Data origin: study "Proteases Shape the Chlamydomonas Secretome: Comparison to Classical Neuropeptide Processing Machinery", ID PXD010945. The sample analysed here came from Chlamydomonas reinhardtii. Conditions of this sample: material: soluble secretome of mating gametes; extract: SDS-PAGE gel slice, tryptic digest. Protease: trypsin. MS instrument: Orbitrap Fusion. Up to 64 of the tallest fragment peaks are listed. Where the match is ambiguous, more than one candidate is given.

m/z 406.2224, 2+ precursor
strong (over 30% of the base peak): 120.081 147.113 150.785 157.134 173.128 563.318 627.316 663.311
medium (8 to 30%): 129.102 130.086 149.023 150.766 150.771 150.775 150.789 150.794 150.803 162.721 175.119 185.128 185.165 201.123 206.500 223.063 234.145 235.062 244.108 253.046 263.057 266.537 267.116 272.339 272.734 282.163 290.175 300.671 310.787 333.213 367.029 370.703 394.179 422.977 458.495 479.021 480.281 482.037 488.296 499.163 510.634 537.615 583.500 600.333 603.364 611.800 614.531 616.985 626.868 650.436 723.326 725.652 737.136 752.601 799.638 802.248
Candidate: ALM(ox)FVSK (confident, 99%)
Modified residues: oxidation on M3
Calculated monoisotopic mass: 810.4310 Da
Explained intensity: 34%
Backbone bonds with an ion: 6 of 6
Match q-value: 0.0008
Order not shown by the fragments: none
Peaks accounted for:
m/z 157.134: a2
m/z 120.081: immonium F
m/z 627.316: y5
m/z 563.318: y5-CH4SO
m/z 147.113: y1
m/z 129.102: y1-H2O
m/z 234.145: y2
m/z 394.179: int M(ox)FV
m/z 480.281: y4
m/z 370.703: y6++
m/z 130.086: y1-NH3
m/z 333.213: y3
m/z 185.128: b2